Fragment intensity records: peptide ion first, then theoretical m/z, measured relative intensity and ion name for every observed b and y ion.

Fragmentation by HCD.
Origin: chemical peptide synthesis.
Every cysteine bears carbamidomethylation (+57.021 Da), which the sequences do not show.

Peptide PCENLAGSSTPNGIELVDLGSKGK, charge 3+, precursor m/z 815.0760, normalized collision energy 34
<pre>
147.1128:9 y1+
204.1343:29 y2+
258.0907:54 b2+
332.2292:29 y3+
387.1333:46 b3+
419.2613:25 y4+
476.2827:58 y5+
501.1762:58 b4+
579.8401:4 y11++
589.3668:90 y6+
608.3508:5 y12++
614.2603:75 b5+
665.3723:3 y13++
685.2974:37 b6+
704.3937:99 y7+
713.8986:35 y14++
742.3188:15 b7+
764.4225:3 y15++
803.4622:70 y8+
829.3509:11 b8+
879.9653:5 y18++
915.4838:3 y19++
916.5462:57 y9+
1017.4306:14 b10+
1045.5887:100 y10+
1158.6729:9 y11+
1215.6943:28 y12+
1285.5477:8 b13+
1329.7373:15 y13+
1426.7900:44 y14+
</pre>

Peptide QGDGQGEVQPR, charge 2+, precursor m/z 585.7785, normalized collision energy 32
<pre>
175.1190:9 y1+
186.0873:16 b2+
272.1717:81 y2+
301.1143:9 b3+
358.1357:27 b4+
400.2303:34 y3+
486.1943:3 b5+
499.2987:38 y4+
628.3413:15 y5+
685.3628:100 y6+
771.3268:2 b8+
813.4213:9 y7+
870.4428:25 y8+
899.3854:2 b9+
985.4697:18 y9+
1042.4912:17 y10+
</pre>

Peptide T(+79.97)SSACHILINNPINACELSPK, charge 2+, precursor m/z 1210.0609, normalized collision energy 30
<pre>
147.1128:10 y1+
244.1656:92 y2+
331.1976:78 y3+
444.2816:25 y4+
573.3243:19 y5+
724.2120:12 b6+
733.3549:32 y6+
804.3920:33 y7+
837.2961:16 b7+
916.9880:40 y16++
918.4349:48 y8+
950.3801:10 b8+
997.0034:20 y17++
1031.5190:8 y9+
1032.5219:23 y18++
1063.4642:7 b9+
1076.0378:11 y19++
1128.5718:94 y10+
1177.5071:9 b10+
1242.6147:48 y11+
1356.6576:100 y12+
1469.7417:48 y13+
1582.8258:68 y14+
1695.9098:17 y15+
</pre>

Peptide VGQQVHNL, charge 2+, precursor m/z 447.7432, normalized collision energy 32
<pre>
132.1019:4 y1+
157.0972:29 b2+
246.1448:12 y2+
285.1557:13 b3+
383.2037:100 y3+
413.2143:13 b4+
482.2722:29 y4+
512.2827:3 b5+
610.3307:21 y5+
649.3416:4 b6+
738.3893:10 y6+
795.4108:90 y7+
</pre>

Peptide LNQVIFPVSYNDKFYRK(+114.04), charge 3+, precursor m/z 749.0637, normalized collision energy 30
<pre>
228.1343:16 b2+
261.1557:4 y1+
356.1928:22 b3+
417.2568:2 y2+
455.2613:9 b4+
568.3453:1 b5+
580.3202:3 y3+
624.3120:2 y8++
667.8280:14 y9++
717.3622:5 y10++
727.3886:7 y4+
765.8886:100 y11++
839.4229:61 y12++
855.4835:7 y5+
895.9648:29 y13++
945.4991:12 y14++
970.5105:4 y6+
1009.5283:3 y15++
1084.5535:5 y7+
1247.6167:4 y8+
1334.6488:9 y9+
1433.7172:2 y10+
1530.7699:9 y11+
1677.8384:1 y12+
</pre>

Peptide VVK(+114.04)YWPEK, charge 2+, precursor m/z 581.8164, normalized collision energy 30
<pre>
147.1128:18 y1+
199.1441:26 b2+
276.1554:7 y2+
373.2082:100 y3+
441.2820:19 b3+
482.7480:27 y6++
532.2822:40 y7++
559.2875:36 y4+
604.3453:6 b4+
722.3508:49 y5+
790.4246:12 b5+
964.4887:84 y6+
1016.5200:2 b7+
1063.5571:14 y7+
</pre>